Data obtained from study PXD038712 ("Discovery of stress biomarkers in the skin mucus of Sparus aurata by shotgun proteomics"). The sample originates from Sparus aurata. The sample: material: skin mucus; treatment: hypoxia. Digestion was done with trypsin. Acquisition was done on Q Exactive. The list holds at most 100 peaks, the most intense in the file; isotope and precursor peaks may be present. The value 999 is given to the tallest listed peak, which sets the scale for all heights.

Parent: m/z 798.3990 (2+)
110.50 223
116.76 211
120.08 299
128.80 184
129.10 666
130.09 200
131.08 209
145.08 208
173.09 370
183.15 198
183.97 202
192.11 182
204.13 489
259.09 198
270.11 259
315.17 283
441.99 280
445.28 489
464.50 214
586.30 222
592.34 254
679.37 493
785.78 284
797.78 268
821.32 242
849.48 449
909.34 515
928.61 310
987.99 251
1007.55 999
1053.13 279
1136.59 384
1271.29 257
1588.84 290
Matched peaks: {"120.08": "immonium F", "129.10": "y1-H2O", "130.09": "y1-NH3", "173.09": "b2", "204.13": "y2", "259.09": "EE internal", "315.17": "y3-NH3", "445.28": "y4", "592.34": "y5", "679.37": "y6", "849.48": "y8", "1007.55": "y10", "1136.59": "y11"}
Candidate: ATGTEEGTGISFLQGK [99%]
Molecular formula: C68H110N18O26; Theoretical neutral mass: 1594.7839 Da; Intensity explained: 51%; Neutral mass: 1594.783 Da